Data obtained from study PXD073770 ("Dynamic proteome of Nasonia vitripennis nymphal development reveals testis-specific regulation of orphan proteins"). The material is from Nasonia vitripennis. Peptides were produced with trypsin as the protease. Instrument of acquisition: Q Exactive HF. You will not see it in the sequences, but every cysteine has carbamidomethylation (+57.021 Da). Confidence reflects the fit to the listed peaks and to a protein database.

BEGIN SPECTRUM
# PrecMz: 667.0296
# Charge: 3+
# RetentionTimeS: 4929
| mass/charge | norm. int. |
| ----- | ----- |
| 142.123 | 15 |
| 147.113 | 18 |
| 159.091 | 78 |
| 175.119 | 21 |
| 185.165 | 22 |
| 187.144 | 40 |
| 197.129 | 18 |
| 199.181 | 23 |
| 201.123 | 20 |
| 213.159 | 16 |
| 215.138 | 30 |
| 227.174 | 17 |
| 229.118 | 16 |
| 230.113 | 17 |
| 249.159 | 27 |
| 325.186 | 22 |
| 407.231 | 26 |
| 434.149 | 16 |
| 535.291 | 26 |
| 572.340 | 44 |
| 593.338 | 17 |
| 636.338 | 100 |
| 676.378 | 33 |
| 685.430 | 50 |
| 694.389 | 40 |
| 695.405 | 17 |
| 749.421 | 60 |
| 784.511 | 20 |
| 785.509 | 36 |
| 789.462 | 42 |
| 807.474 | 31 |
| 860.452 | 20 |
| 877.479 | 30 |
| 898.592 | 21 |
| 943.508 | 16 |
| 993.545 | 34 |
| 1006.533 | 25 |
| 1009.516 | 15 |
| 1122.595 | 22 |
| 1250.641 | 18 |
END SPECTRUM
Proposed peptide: ITQIHTIWEQLTQM(ox)LK (99%)
Molecular formula: C90H147N23O26S
Precursor error: +3.1 ppm
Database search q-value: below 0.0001
Stretches of unproven order: Q3-H5, M14-L15
Fragment ions:
* 147.113 = y1
* 159.091 = W immonium
* 187.144 = a2
* 197.129 = b2-H2O
* 215.138 = b2
* 230.113 = internal TQ
* 325.186 = b3-H2O
* 407.231 = y3
* 535.291 = y4
* 572.340 = y5-CH4SO
* 593.338 = b5
* 636.338 = y5
* 676.378 = b6-H2O
* 694.389 = b6
* 749.421 = y6
* 789.462 = b7-H2O
* 807.474 = b7
* 860.452 = y7-NH3
* 877.479 = y7
* 943.508 = y15^2
* 993.545 = b8
* 1006.533 = y8
* 1122.595 = b9
* 1250.641 = b10